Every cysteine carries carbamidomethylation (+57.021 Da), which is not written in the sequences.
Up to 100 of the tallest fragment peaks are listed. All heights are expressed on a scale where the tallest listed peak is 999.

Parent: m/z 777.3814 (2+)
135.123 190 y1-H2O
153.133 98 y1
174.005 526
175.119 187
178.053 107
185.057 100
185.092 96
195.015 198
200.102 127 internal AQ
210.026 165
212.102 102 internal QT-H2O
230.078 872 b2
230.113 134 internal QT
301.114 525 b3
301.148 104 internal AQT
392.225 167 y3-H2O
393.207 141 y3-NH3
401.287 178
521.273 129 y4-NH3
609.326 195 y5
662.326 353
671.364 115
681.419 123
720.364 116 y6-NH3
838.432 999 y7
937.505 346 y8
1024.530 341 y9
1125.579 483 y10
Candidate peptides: {"DNAQTSVTQAQQEK[Label:13C(6)]": "99%"}
Theoretical neutral mass: 1552.7425 Da; Precursor mass error: +3.7 ppm; Intensity explained: 70%; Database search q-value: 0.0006; Protein: Nuclear mitotic apparatus protein 1 (Numa1, E9Q7G0); Location: 626-639; Protein's organism: Mus musculus; Order taken from the database: D1-N2, T8-Q9, A10-E13

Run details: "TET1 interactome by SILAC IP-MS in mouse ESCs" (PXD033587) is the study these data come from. Origin (species): Mus musculus. The sample: material: embryonic stem cells; silac mix: Tet1 FLAG IP (light) vs empty vector IP (heavy). Digest: trypsin. The instrument was LTQ Orbitrap Velos, and the fragmentation method was HCD.